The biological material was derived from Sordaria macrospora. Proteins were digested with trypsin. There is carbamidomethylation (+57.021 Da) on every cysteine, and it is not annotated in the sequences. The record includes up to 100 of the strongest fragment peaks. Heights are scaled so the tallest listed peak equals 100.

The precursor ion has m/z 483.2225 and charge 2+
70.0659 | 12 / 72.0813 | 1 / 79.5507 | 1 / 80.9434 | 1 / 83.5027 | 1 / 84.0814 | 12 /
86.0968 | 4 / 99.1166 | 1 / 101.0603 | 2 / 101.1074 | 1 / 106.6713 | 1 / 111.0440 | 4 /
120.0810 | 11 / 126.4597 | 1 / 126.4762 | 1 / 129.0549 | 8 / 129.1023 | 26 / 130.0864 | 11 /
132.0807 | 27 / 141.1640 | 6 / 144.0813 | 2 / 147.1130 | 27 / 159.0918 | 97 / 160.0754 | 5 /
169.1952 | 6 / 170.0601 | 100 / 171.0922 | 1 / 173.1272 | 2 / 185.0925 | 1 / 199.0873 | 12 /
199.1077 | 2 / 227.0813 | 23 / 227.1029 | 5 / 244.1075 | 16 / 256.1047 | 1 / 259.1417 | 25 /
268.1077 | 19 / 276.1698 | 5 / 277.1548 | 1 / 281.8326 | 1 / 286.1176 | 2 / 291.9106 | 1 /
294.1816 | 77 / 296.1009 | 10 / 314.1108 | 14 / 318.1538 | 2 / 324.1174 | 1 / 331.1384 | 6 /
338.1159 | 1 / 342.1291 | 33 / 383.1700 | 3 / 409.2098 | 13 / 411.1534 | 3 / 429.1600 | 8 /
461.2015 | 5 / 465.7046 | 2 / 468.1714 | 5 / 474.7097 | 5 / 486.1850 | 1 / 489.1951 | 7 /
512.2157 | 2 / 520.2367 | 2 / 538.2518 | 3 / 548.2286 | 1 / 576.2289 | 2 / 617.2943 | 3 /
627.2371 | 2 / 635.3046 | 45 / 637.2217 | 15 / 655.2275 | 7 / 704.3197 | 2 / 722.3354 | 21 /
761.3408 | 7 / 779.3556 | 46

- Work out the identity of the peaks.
  P immonium (70.0659) | K-NH3 immonium (84.0814) | K immonium (101.1074) | F immonium (120.0810) | y1-H2O (129.1023) | y1-NH3 (130.0864) | y1 (147.1130) | W immonium (159.0918) | int. SP (185.0925) | int. PE-CO (199.1077) | int. PE (227.1029) | b2 (244.1075) | y2-H2O (276.1698) | y2-NH3 (277.1548) | y2 (294.1816) | y5++ (318.1538) | int. PED-H2O (324.1174) | b3 (331.1384) | int. PED (342.1291) | y3 (409.2098) | int. SPED (429.1600) | parent-NH3++ (474.7097) | int. PEDF (489.1951) | y4-H2O (520.2367) | y4 (538.2518) | y5-H2O (617.2943) | y5 (635.3046) | y6-H2O (704.3197) | y6 (722.3354) | y7-H2O (761.3408) | y7 (779.3556)

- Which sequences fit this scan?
  WGSPEDFK
Confidence in the match: very high

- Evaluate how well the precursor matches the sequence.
  The expected m/z is 483.2218, making the error +1.4 ppm.

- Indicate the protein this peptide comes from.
  Ketoreductase domain-containing protein (SMACR_06813, A0A8S8ZPS9), residues 232 to 239.